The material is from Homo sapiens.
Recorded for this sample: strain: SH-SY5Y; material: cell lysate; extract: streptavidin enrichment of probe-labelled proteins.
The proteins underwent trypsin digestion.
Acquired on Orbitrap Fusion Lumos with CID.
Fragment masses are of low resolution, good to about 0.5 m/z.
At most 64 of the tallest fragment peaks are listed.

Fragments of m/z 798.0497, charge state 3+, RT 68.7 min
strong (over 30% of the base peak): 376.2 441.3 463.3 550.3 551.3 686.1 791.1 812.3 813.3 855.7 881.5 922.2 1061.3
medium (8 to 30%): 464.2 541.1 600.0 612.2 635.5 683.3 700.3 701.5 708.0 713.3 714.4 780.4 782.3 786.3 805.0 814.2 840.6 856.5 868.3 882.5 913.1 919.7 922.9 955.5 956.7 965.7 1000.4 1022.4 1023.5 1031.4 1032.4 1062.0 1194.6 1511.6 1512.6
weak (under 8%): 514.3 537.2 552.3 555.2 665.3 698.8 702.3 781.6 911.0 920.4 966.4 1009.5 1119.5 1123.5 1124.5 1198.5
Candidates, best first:
1) EAAPDAGAEPITADSDPAYSSK(tmt) (99%)
PTMs: a TMT 6/10/11-plex tag on K22
Error: -0.3 ppm
Source protein: Cell cycle and apoptosis regulator protein 2 (CCAR2, Q8N163)
Order not shown by the fragments: E1-A3, P4-A6, P10-I11, D14-S15
Annotated peaks: 376.2 = y1; 441.3 = y6++; 463.3 = y2; 464.2 = y2 13C; 537.2 = b6-H2O; 550.3 = y3; 551.3 = y3 13C; 555.2 = b6; 600.0 = y9++; 612.2 = b7; 635.5 = y10++; 665.3 = b8-H2O; 683.3 = b8; 686.1 = y11++; 698.8 = b15++; 713.3 = y4; 714.4 = y4 13C; 791.1 = y13++; 805.0 = b17++; 812.3 = b9; 813.3 = b9 13C; 840.6 = b18++; 855.7 = y14++; 881.5 = y6; 882.5 = y6 13C; 913.1 = b19-H2O++; 919.7 = y16++; 922.2 = b19++; 965.7 = b20++; 1022.4 = b11; 1061.3 = y19++; 1123.5 = b12; 1124.5 = b12 13C; 1194.6 = b13; 1198.5 = y9; 1511.6 = b16; 1512.6 = b16 13C